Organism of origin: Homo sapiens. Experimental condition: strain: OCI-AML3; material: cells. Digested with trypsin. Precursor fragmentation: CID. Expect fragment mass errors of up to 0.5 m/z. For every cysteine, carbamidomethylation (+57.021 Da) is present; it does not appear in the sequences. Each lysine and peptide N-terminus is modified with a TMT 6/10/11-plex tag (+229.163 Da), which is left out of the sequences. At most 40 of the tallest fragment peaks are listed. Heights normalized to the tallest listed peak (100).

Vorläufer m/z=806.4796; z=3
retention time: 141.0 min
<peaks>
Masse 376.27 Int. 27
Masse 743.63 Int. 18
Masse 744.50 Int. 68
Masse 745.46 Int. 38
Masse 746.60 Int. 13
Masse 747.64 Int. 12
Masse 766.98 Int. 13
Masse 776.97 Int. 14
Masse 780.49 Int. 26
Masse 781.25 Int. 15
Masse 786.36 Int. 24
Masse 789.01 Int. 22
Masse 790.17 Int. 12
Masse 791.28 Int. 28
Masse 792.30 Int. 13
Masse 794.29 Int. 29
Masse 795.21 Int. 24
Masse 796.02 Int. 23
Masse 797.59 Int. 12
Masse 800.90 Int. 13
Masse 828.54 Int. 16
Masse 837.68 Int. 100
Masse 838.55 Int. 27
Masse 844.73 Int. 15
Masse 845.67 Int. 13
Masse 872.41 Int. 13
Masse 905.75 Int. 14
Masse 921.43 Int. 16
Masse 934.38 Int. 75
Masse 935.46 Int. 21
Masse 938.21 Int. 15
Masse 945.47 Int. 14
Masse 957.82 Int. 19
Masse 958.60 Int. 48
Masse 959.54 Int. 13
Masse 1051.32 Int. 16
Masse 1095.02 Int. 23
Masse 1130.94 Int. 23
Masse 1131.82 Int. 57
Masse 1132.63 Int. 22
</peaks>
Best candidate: SWPEVFNNLKPSALK (confidence 90%)
Molecular formula: C105[13C]12H184N23[15N]3O28; Monoisotopic mass: 2416.4087 Da; Precursor error: +3.4 ppm; Intensity explained: 26%; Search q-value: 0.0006; Organism: Homo sapiens
Peak annotations:
376.27  y(1)+
744.50  y(5)+
745.46  y(5)+ isotope
828.54  b(5)+
837.68  b(10)++
1051.32  y(14)++